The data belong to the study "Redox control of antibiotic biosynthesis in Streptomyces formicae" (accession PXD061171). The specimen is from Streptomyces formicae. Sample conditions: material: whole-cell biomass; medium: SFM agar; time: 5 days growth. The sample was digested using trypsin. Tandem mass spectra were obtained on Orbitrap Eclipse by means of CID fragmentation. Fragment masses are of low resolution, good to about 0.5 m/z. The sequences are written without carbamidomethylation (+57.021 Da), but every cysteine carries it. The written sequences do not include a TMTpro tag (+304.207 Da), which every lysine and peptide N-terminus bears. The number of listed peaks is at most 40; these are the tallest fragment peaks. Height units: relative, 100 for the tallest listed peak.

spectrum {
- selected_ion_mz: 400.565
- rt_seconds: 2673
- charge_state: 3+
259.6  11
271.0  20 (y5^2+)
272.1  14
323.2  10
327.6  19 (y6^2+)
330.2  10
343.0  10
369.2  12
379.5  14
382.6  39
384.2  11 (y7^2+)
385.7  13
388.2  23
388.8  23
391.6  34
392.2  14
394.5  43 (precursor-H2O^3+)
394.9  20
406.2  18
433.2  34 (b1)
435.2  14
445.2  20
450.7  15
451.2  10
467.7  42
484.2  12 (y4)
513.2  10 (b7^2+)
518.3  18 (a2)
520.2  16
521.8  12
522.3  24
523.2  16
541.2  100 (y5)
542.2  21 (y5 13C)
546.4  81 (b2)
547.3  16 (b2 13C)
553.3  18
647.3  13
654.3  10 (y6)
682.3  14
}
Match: QLLGGHDR, probability 0.99
Modifications: only the fixed ones
Elemental formula: C45[13C]7H87N15[15N]2O15
Theoretical neutral mass: 1198.6743 Da
Cleavages seen: 5 of 7
From protein: NACHT domain-containing protein (KY5_0727, A0A291Q2M8)
Protein positions: 94-101
Measured neutral mass: 1198.673 Da
Order not fixed by the main ion series: G5-D7